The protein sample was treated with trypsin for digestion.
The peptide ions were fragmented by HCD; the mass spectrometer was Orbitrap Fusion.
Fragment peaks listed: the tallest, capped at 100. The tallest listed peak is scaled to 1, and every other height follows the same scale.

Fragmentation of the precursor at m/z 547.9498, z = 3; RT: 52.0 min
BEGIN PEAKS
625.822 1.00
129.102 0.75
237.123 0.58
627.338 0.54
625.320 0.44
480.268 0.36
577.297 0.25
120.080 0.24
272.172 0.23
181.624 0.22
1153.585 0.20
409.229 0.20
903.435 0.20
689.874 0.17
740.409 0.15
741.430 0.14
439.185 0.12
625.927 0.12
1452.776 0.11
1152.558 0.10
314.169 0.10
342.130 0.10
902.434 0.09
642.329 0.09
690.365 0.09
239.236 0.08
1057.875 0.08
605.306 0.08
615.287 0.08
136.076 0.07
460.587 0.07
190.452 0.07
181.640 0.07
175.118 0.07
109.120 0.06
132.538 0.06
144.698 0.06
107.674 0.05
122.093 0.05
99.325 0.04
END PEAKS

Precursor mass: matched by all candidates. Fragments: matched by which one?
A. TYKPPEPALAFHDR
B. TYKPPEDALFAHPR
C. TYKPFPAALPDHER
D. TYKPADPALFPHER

Option: B; peptide: TYKPPEDALFAHPR. The matched b and y ions number 3 for A, 10 for B, 3 for C and 3 for D.

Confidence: very high, 99%
Fragment matches: 120.08 is F immonium, 136.08 is Y immonium, 175.12 is y1, 237.12 is a2, 272.17 is y2, 314.17 is y5++, 342.13 is int(PED), 409.23 is y3, 439.19 is int(PPED), 480.27 is y4, 625.32 is y11++, 627.34 is y5, 740.41 is y6, 902.43 is b8, 1152.56 is y10